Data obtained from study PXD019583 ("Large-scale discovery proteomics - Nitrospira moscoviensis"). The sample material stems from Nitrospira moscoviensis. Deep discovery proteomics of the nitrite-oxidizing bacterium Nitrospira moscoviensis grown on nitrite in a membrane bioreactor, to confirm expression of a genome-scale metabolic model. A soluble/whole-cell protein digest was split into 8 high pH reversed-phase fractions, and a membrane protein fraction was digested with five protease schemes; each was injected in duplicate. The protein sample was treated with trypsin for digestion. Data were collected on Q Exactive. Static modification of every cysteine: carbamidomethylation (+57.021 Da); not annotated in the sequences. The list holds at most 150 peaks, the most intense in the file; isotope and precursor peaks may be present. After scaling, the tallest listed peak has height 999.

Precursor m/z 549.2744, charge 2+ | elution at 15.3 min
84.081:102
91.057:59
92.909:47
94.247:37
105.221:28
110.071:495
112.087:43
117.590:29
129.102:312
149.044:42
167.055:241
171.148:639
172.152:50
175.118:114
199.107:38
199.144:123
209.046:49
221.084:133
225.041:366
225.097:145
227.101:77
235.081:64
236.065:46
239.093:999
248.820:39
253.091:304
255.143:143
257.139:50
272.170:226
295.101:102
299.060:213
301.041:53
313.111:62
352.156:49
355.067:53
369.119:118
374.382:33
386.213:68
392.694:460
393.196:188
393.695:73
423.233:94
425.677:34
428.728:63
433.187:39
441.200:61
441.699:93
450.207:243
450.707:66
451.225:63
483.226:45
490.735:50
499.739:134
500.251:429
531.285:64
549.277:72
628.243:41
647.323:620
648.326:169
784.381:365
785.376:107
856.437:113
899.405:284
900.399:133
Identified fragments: 175.118 = y1, 272.170 = y2, 386.213 = y3, 500.251 = y4, 647.323 = y5, 784.381 = y6, 392.694 = y6++, 899.405 = y7, 450.207 = y7++, 499.739 = y8++, 199.144 = b2, 451.225 = b4, 255.143 = y2-NH3, 483.226 = y4-NH3, 441.200 = y7-H2O++, 441.699 = y7-NH3++, 490.735 = y8-H2O++, 171.148 = a2, 423.233 = a4, 549.277 = parent++, 225.097 = internal-DH-CO, 253.091 = internal-DH, 110.071 = imm H, 112.087 = imm R-NH3, 172.152 = a2 13C, 393.196 = y6++ 13C, 393.695 = y6++ 13C2, 450.707 = y7++ 13C, 648.326 = y5 13C
Candidate: VVDHFNNPR
Conf.: 0.99
Formula: C48H72N16O14 | Monoisotopic mass: 1096.5414 Da | Source protein: Iron-sulfur cluster assembly scaffold protein IscU (iscU, A0A0K2GID4) | Species: Nitrospira moscoviensis | Observed mass: 1096.534 Da